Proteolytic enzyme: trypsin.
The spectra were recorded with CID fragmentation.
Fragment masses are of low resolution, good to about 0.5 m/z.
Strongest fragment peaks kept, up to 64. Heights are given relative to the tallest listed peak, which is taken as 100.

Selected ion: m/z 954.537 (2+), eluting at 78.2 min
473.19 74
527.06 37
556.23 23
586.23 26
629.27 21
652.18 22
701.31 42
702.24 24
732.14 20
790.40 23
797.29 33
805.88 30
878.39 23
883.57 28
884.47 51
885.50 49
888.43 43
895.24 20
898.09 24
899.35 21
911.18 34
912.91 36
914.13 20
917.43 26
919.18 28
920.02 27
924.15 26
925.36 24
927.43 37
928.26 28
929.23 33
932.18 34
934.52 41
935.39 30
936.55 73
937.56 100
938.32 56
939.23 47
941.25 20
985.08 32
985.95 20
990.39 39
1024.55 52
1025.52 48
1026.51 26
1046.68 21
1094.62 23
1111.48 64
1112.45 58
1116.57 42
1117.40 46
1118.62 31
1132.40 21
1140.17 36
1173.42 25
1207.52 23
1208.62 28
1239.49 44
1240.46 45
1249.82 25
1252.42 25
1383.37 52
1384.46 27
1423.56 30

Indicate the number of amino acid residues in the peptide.
Number of residues: 18.

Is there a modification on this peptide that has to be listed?
No, none.

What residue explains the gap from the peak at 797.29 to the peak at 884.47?
Gap of 87.18 observed, consistent with residue mass 87.03 for serine (S).

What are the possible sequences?
- DAALNAIQSPLLDIGIQR (probable)

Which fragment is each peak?
  473.19 y4
  586.23 y5
  701.31 y6
  927.43 y8
  1024.55 y9
  1111.48 y10
  1239.49 y11
  1423.56 y13
  556.23 b6
  797.29 b8
  884.47 b9
  1207.52 b12
  652.18 b7-NH3
  1094.62 b11 or y10-NH3
  702.24 y6 isotope
  928.26 y8 isotope